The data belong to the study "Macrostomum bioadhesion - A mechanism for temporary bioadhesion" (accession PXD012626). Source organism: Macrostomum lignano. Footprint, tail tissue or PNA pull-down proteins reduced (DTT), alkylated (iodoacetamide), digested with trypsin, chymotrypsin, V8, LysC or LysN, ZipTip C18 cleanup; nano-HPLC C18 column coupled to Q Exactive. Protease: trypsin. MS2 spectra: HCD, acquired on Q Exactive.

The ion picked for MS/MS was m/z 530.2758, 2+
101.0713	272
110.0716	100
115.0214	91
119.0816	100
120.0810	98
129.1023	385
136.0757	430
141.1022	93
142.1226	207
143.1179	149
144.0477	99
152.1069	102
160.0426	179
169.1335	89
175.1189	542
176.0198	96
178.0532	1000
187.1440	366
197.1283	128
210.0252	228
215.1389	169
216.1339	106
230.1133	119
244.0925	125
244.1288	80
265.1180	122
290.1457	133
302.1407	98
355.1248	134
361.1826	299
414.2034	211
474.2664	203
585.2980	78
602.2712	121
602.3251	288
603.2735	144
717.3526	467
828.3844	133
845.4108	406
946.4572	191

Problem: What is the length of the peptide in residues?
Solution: 9 residues.

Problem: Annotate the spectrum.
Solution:
* 175.1189 = y1 +R
* 290.1457 = y2 +D
* 361.1826 = y3 +A
* 474.2664 = y4 +L
* 602.3251 = y5 +Q
* 717.3526 = y6 +D
* 845.4108 = y7 +Q
* 946.4572 = y8 +T
* 215.1389 = b2 +LT
* 585.2980 = y5-NH3
* 828.3844 = y7-NH3
* 414.2034 = y7-H2O²⁺
* 197.1283 = b2-H2O
* 187.1440 = a2
* 230.1133 = internal TQ
* 244.0925 = internal QD
* 101.0713 = Imm-Q

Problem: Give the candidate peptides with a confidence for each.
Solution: LTQDQLADR, 99%

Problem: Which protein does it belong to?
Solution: COesterase domain-containing protein (A0A1I8I8G1), residues 1181 to 1189 (not unique: other genes encoding it, 6).

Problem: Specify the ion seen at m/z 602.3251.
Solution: m/z 602.3251 is y5: the last 5 residues (QLADR), charge 1+.

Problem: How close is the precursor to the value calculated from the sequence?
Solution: The computed m/z is 530.2751; the error is therefore +1.3 ppm.